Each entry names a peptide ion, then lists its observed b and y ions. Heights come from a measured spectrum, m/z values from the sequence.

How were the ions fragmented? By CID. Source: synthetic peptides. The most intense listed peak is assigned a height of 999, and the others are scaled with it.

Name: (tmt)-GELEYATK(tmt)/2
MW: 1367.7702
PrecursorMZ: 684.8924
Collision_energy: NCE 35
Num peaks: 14
287.1917 100 b1
376.2757 380 y1
416.2343 709 b2
477.3234 500 y2
529.3184 360 b3
548.3605 529 y3
658.3609 999 b4
711.4238 879 y4
821.4243 470 b5
840.4664 420 y5
892.4614 400 b6
953.5505 509 y6
993.5090 200 b7
1082.5931 90 y7

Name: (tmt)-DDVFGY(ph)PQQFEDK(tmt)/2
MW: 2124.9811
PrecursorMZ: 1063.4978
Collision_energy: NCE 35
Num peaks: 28
345.1971 60 b1
376.2757 330 y1
460.2241 220 b2
491.3027 60 y2
559.2925 150 b3
560.7955 50 y7^2
620.3453 50 y3
706.3609 150 b4
763.3824 140 b5
767.4137 50 y4
784.3552 20 y10^2
833.8894 20 y11^2
891.4029 40 y12^2
895.4723 60 y5
1006.4120 529 b6
1023.5308 999 y6
1103.4648 80 b7
1120.5836 350 y7
1231.5234 40 b8
1359.5819 40 b9
1363.6133 40 y8
1420.6348 100 y9
1506.6504 30 b10
1567.7031 90 y10
1635.6930 50 b11
1666.7716 70 y11
1750.7200 80 b12
1781.7985 30 y12

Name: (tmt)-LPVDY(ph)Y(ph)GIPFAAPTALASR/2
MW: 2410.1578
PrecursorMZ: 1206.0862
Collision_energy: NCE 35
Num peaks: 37
343.2543 60 b1
429.2456 20 y9^2
440.3070 50 b2
446.2722 40 y4
502.7798 30 y10^2
517.3093 40 y5
539.3754 120 b3
607.8482 20 y12^2
618.3569 50 y6
636.3589 50 y13^2
654.4024 260 b4
715.4097 340 y7
757.8738 40 y14^2
786.4468 310 y8
857.4839 230 y9
879.3886 90 y15^2
897.4321 60 b5
936.9021 110 y16^2
986.4363 80 y17^2
1004.5524 80 y10
1034.9626 100 y18^2
1101.6051 999 y11
1140.4617 140 b6
1197.4832 30 b7
1214.6892 50 y12
1271.7107 110 y13
1310.5673 779 b8
1407.6200 30 b9
1514.7404 60 y14
1554.6885 120 b10
1625.7256 100 b11
1696.7627 210 b12
1757.7700 160 y15
1793.8154 30 b13
1872.7969 90 y16
1965.9001 10 b15
1971.8654 50 y17

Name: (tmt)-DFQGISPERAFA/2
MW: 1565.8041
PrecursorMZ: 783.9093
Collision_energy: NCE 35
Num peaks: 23
237.1234 20 y2
345.1971 639 b1
345.6821 70 y6^2
464.2616 549 y4
492.2656 230 b2
593.3042 60 y5
611.8144 10 y11^2
620.3242 500 b3
630.3327 929 b9^2
665.8513 260 b10^2
677.3456 719 b4
690.3569 460 y6
739.3855 849 b11^2
777.3890 230 y7
790.4297 490 b5
877.4617 999 b6
890.4730 130 y8
947.4945 619 y9
974.5145 10 b7
1075.5531 290 y10
1103.5570 420 b8
1222.6215 879 y11
1330.6953 20 b10

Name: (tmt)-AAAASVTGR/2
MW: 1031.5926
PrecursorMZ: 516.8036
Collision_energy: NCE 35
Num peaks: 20
175.1190 270 y1
216.6319 30 y4^2
232.1404 70 y2
260.1479 20 y5^2
295.6665 10 y6^2
301.2073 579 b1
331.1850 50 y7^2
333.1881 90 y3
366.7036 60 y8^2
372.2444 519 b2
432.2565 170 y4
443.2816 809 b3
519.2885 10 y5
590.3256 460 y6
601.3507 779 b5
661.3628 589 y7
700.4191 579 b6
732.3999 999 y8
801.4668 490 b7
858.4882 320 b8

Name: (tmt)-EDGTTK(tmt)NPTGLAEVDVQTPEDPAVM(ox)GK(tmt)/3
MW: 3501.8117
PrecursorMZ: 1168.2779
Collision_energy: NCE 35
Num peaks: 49
433.2972 30 y2
474.2397 130 b2
546.2839 10 y8^2
580.3326 40 y3
594.8102 40 y9^2
602.8323 40 b7^2
645.3340 20 y10^2
679.4010 20 y4
701.8826 30 b9^2
730.3933 40 b10^2
733.3566 10 b5
750.4381 10 y5
786.9353 70 b11^2
822.4539 100 b12^2
847.4909 460 y6
886.9752 260 b13^2
936.5094 260 b14^2
962.5178 50 y7
994.0228 999 b15^2
1043.5570 250 b16^2
1090.6145 30 b6
1091.5604 30 y8
1107.5863 310 b17^2
1158.1102 30 b18^2
1188.6132 410 y9
1204.6573 70 b7
1271.1578 90 b20^2
1289.6609 180 y10
1328.6714 529 b21^2
1385.7385 10 y22^2
1402.7578 20 b9
1412.7163 20 b23^2
1417.7195 80 y11
1436.2623 10 y23^2
1459.7793 10 b10
1462.2505 80 b24^2
1515.2969 110 y25^2
1516.7878 170 y12
1535.7682 30 b25^2
1564.2789 20 b26^2
1572.8634 50 b11
1631.8148 70 y13
1643.9005 30 b12
1730.8832 30 y14
1772.9431 30 b13
1859.9258 10 y15
1872.0115 20 b14
1930.9629 10 y16
1987.0385 30 b15

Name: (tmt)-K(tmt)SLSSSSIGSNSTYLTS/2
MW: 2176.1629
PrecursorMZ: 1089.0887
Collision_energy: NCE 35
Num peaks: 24
587.4281 60 b1
624.8818 50 b8^2
653.3926 50 b9^2
674.4601 30 b2
696.9086 60 b10^2
753.9301 140 b11^2
787.5442 50 b3
797.4460 220 b12^2
847.9699 470 b13^2
874.5762 50 b4
929.4211 519 y9
961.6083 50 b5
986.0436 999 b15^2
1036.5674 360 b16^2
1042.5051 10 y10
1048.6403 80 b6
1135.6724 120 b7
1248.7563 230 b8
1305.7778 80 b9
1392.8098 60 b10
1506.8528 60 b11
1593.8848 30 b12
1694.9325 30 b13
1857.9958 10 b14

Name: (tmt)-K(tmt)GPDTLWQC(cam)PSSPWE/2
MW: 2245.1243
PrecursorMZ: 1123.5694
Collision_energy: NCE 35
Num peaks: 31
334.1397 44 y2
431.1925 300 y3
518.2245 89 y4
587.4281 211 b1
605.2566 44 y5
628.8738 67 b7^2
644.4496 44 b2
692.9031 255 b8^2
702.3093 477 y6
741.5023 11 b3
772.9184 566 b9^2
821.4448 78 b10^2
856.5293 999 b4
862.3400 400 y7
864.9608 278 b11^2
908.4768 833 b12^2
957.0032 55 b13^2
957.5770 144 b5
990.3986 100 y8
1050.0428 488 b14^2
1070.6610 455 b6
1176.4779 122 y9
1256.7404 511 b7
1289.5619 22 y10
1384.7990 788 b8
1390.6096 89 y11
1544.8296 477 b9
1641.8823 11 b10
1659.7108 67 y14
1728.9143 67 b11
1815.9464 289 b12

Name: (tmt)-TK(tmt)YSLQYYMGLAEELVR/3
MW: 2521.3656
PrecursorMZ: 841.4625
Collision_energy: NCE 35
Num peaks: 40
274.1874 10 y2
331.2179 20 b1
344.7415 40 b2^2
387.2714 80 y3
426.2732 50 b3^2
443.7533 10 y8^2
469.7892 180 b4^2
516.3140 130 y4
526.3312 150 b5^2
590.3605 639 b6^2
590.8052 490 y10^2
645.3566 130 y5
672.3369 999 y11^2
688.4758 20 b2
716.3937 240 y6
736.3661 20 y12^2
753.4238 589 b8^2
792.9081 40 y13^2
818.9441 410 b9^2
829.4778 110 y7
847.4548 220 b10^2
851.5391 30 b3
886.4993 470 y8
903.9969 270 b11^2
917.9558 10 y15^2
938.5712 30 b4
939.5154 190 b12^2
1004.0367 170 b13^2
1017.5397 350 y9
1051.6552 60 b5
1068.5580 300 b14^2
1096.5848 40 y16^2
1125.1001 40 b15^2
1174.6343 120 b16^2
1179.7137 90 b6
1180.6030 310 y10
1342.7771 20 b7
1343.6664 190 y11
1471.7250 60 y12
1584.8091 20 y13

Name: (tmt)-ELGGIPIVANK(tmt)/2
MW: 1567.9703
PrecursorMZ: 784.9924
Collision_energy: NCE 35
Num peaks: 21
359.2128 120 b1
376.2757 40 y1
435.7841 10 y6^2
472.2969 90 b2
490.3187 80 y2
529.3184 50 b3
561.3558 160 y3
586.3398 270 b4
660.4242 120 y4
699.4238 749 b5
773.5082 20 y5
796.4766 20 b6
870.5610 999 y6
909.5607 80 b7
983.6451 30 y7
1008.6291 80 b8
1040.6665 50 y8
1079.6663 50 b9
1097.6880 140 y9
1193.7091 40 b10
1210.7721 110 y10

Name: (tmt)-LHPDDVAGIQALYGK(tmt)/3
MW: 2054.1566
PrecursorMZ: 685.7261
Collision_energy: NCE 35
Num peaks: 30
343.2543 20 b1
376.2757 150 y1
404.2136 10 b5^2
433.2972 999 y2
453.7478 40 b6^2
454.7738 30 y6^2
480.3132 30 b2
489.2663 60 b7^2
511.3158 10 y7^2
517.7770 170 b8^2
574.3191 210 b9^2
575.3451 30 y9^2
596.3605 949 y3
624.8793 30 y10^2
638.3484 619 b10^2
673.8669 609 b11^2
709.4446 300 y4
730.4089 969 b12^2
780.4817 220 y5
788.4326 30 y13^2
807.4199 10 b5
811.9406 819 b13^2
840.4514 190 b14^2
906.4882 20 b6
908.5403 100 y6
977.5254 30 b7
1034.5469 20 b8
1078.6458 20 y8
1147.6309 70 b9
1149.6830 10 y9

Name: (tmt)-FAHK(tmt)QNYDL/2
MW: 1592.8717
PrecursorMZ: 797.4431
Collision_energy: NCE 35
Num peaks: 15
377.2386 50 b1
448.2757 40 b2
471.7999 40 b4^2
535.8292 60 b5^2
585.3347 40 b3
592.8506 100 b6^2
609.3275 10 y8^2
652.2937 10 y5
674.3823 120 b7^2
731.8958 999 b8^2
942.5925 20 b4
1009.5516 50 y6
1146.6105 50 y7
1217.6476 50 y8
1347.7573 10 b7

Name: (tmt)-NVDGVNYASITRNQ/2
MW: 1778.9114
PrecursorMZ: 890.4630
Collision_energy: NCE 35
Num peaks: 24
344.2131 100 b1
417.2205 10 y3
443.2816 100 b2
518.2681 20 y4
558.3085 819 b3
615.3300 40 b4
631.3522 20 y5
714.3984 20 b5
718.3842 40 y6
760.4069 120 b12^2
789.4213 40 y7
817.4284 270 b13^2
828.4413 60 b6
952.4847 30 y8
991.5046 30 b7
1062.5417 50 b8
1066.5276 40 y9
1149.5737 30 b9
1165.5961 20 y10
1222.6174 999 y11
1262.6578 20 b10
1337.6444 160 y12
1363.7056 20 b11
1436.7129 20 y13

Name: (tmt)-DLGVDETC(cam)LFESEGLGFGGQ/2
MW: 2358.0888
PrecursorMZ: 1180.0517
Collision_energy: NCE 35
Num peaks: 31
345.1971 30 b1
408.1878 60 y4
458.2812 70 b2
465.2092 240 y5
515.3027 60 b3
578.2933 60 y6
614.3711 230 b4
635.3148 320 y7
729.3980 180 b5
764.3574 110 y8
851.3893 460 y9
858.4406 230 b6
959.4883 370 b7
980.4319 729 y10
1119.5189 310 b8
1127.5004 639 y11
1232.6030 689 b9
1240.5845 130 y12
1379.6714 999 b10
1400.6151 160 y13
1501.6627 60 y14
1508.7140 779 b11
1595.7461 150 b12
1630.7053 50 y15
1724.7887 380 b13
1745.7323 130 y16
1781.8101 60 b14
1844.8008 10 y17
1894.8942 450 b15
1901.8221 30 y18
1951.9156 90 b16